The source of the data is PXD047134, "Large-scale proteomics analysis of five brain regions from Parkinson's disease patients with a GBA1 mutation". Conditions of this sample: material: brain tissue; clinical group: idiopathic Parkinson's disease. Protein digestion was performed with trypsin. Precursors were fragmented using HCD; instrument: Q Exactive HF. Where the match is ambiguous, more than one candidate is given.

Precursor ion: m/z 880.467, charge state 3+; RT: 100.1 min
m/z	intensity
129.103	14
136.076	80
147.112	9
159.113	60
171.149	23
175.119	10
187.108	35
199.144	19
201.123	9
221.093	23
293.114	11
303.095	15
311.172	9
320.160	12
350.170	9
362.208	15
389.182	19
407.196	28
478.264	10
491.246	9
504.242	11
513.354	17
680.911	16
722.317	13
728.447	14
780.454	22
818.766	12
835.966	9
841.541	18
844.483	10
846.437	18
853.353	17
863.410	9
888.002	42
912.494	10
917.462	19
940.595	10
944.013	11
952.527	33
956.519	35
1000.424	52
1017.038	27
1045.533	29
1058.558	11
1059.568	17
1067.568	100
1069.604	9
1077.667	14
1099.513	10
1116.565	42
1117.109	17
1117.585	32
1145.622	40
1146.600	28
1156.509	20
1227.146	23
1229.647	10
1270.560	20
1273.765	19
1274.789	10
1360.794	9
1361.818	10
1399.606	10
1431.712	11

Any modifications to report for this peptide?
No modification to report.

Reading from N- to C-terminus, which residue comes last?
That is lysine (K).

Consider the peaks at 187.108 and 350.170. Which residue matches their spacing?
The difference is 163.062, which corresponds to tyrosine (Y), residue mass 163.063.

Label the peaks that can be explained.
147.112 → y1
513.354 → y4
728.447 → y6
841.541 → y7
940.595 → y8
1077.667 → y9
1273.765 → y11
1360.794 → y12
680.911 → y12 2+
780.454 → y14 2+
844.483 → y15 2+
888.002 → y16 2+
952.527 → y17 2+
1017.038 → y18 2+
1067.568 → y19 2+
1117.109 → y20 2+
1145.622 → y21 2+
1227.146 → y22 2+
187.108 → b2
350.170 → b3
407.196 → b4
129.103 → y1-H2O
835.966 → y15-NH3 2+
944.013 → y17-NH3 2+
1058.558 → y19-H2O 2+
389.182 → b4-H2O
159.113 → a2
201.123 → int VT
221.093 → int YG
320.160 → int VYG
136.076 → Imm-Y

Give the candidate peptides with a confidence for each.
SVYGVTEESQAQSPVHVLSQPIRK - very high, 99%